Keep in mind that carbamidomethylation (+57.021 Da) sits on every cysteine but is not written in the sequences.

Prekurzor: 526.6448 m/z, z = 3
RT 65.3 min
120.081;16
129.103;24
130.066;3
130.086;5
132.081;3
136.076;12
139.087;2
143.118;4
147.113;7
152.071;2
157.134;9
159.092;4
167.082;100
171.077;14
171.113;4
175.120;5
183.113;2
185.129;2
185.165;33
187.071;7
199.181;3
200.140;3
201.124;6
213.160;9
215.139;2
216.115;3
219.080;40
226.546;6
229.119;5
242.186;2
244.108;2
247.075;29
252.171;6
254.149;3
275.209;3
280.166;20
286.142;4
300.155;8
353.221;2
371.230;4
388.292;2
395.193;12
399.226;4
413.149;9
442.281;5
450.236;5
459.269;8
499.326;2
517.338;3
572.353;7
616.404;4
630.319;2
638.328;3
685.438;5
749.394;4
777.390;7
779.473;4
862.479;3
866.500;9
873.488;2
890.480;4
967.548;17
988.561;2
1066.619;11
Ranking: {"LVEGIVTSYVELKK": 0.99}
Molecular formula: C73H124N16O22
Error: +3.1 ppm
Matched intensity: 30%
Species: Fervidobacterium pennivorans
Neutral mass: 1576.913 Da
Matched peaks:
m/z 147.113: y_1
m/z 275.209: y_2
m/z 388.292: y_3
m/z 517.338: y_4
m/z 616.404: y_5
m/z 779.473: y_6
m/z 866.500: y_7
m/z 967.548: y_8
m/z 1066.619: y_9
m/z 213.160: b_2
m/z 399.226: b_4
m/z 129.103: y_1-H2O
m/z 130.086: y_1-NH3
m/z 499.326: y_4-H2O
m/z 185.165: a_2
m/z 371.230: a_4
m/z 286.142: internal VEG
m/z 300.155: internal EGI
m/z 136.076: Imm-Y
Probably co-isolated: LRSEGSFILLGQVR (3+), giving y_1 175.120, y_4 459.269, y_5 572.353, b_6 630.319, y_6 685.438, b_7 777.390, b_8 890.480

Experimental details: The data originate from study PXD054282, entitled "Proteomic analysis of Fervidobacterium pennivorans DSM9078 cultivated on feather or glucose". The material is from Fervidobacterium pennivorans DSM 9078. Sample details: strain: DSM 9078; genome: CP003260. The digestion used trypsin. Instrument | Orbitrap Exploris 480.